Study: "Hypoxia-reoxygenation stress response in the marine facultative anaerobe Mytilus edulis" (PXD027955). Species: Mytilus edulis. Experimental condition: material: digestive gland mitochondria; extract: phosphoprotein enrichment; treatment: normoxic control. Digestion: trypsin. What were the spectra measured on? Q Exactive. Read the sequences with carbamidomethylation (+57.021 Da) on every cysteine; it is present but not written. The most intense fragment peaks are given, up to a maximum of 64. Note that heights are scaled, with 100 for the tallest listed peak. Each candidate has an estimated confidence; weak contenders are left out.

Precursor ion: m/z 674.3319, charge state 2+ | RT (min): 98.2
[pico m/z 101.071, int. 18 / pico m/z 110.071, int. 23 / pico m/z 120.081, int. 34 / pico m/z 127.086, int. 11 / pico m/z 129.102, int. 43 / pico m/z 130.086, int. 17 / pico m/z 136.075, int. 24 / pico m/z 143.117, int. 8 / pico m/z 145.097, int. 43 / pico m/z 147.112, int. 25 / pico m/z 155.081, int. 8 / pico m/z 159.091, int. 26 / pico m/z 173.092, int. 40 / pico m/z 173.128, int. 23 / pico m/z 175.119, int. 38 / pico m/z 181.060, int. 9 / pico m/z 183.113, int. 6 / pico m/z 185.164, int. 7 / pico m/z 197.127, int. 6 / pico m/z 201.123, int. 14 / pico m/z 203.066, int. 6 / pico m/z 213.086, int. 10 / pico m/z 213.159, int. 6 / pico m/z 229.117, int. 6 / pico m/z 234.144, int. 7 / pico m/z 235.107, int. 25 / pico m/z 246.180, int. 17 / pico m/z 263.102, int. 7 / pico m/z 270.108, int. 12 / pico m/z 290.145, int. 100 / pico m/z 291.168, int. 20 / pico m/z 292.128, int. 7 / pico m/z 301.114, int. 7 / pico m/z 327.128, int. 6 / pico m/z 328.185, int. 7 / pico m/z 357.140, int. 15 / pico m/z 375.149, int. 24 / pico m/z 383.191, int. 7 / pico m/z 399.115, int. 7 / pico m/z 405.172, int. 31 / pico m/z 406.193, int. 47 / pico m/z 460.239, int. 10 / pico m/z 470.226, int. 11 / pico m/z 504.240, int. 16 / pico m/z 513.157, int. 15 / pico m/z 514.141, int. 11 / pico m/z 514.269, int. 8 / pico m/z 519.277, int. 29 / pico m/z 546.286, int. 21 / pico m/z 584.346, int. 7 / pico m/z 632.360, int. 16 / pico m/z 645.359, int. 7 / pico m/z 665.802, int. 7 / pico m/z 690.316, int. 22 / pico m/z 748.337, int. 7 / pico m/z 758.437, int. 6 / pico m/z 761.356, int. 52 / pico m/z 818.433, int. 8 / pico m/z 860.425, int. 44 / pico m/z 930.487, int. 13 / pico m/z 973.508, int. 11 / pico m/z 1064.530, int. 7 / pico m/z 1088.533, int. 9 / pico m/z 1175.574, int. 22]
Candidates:
1. TASDIVAWVN(+0.98)DR (99%)
Modified residues: deamidation on N10 | Chemical formula: C58H90N16O21 | Mass error: +1.9 ppm | Intensity explained: 48% | Backbone bonds with an ion: 10 of 11 | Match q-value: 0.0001 | Protein: protein disulfide-isomerase (MEDL_3783, A0A8S3PWP0) | Residues: 114-125
Fragment ions:
[pico m/z 101.071, int. 18 ? / pico m/z 110.071, int. 23 ? / pico m/z 120.081, int. 34 ? / pico m/z 127.086, int. 11 ? / pico m/z 129.102, int. 43 ? / pico m/z 130.086, int. 17 ? / pico m/z 136.075, int. 24 ? / pico m/z 143.117, int. 8 ? / pico m/z 145.097, int. 43 a2 / pico m/z 147.112, int. 25 ? / pico m/z 155.081, int. 8 b2-H2O / pico m/z 159.091, int. 26 W immonium / pico m/z 173.092, int. 40 b2 / pico m/z 173.128, int. 23 ? / pico m/z 175.119, int. 38 y1 / pico m/z 181.060, int. 9 ? / pico m/z 183.113, int. 6 ? / pico m/z 185.164, int. 7 internal-IV-CO / pico m/z 197.127, int. 6 ? / pico m/z 201.123, int. 14 internal-DI-CO / pico m/z 203.066, int. 6 internal-SD / pico m/z 213.086, int. 10 ? / pico m/z 213.159, int. 6 internal-IV / pico m/z 229.117, int. 6 internal-DI / pico m/z 234.144, int. 7 ? / pico m/z 235.107, int. 25 ? / pico m/z 246.180, int. 17 ? / pico m/z 263.102, int. 7 ? / pico m/z 270.108, int. 12 ? / pico m/z 290.145, int. 100 y2 / pico m/z 291.168, int. 20 ? / pico m/z 292.128, int. 7 ? / pico m/z 301.114, int. 7 ? / pico m/z 327.128, int. 6 ? / pico m/z 328.185, int. 7 internal-DIV / pico m/z 357.140, int. 15 b4-H2O / pico m/z 375.149, int. 24 b4 / pico m/z 383.191, int. 7 ? / pico m/z 399.115, int. 7 ? / pico m/z 405.172, int. 31 y3 / pico m/z 406.193, int. 47 ? / pico m/z 460.239, int. 10 ? / pico m/z 470.226, int. 11 b5-H2O / pico m/z 504.240, int. 16 y4 / pico m/z 513.157, int. 15 ? / pico m/z 514.141, int. 11 ? / pico m/z 514.269, int. 8 ? / pico m/z 519.277, int. 29 ? / pico m/z 546.286, int. 21 ? / pico m/z 584.346, int. 7 ? / pico m/z 632.360, int. 16 ? / pico m/z 645.359, int. 7 ? / pico m/z 665.802, int. 7 ? / pico m/z 690.316, int. 22 y5 / pico m/z 748.337, int. 7 ? / pico m/z 758.437, int. 6 ? / pico m/z 761.356, int. 52 y6 / pico m/z 818.433, int. 8 ? / pico m/z 860.425, int. 44 y7 / pico m/z 930.487, int. 13 ? / pico m/z 973.508, int. 11 y8 / pico m/z 1064.530, int. 7 ? / pico m/z 1088.533, int. 9 y9 / pico m/z 1175.574, int. 22 y10]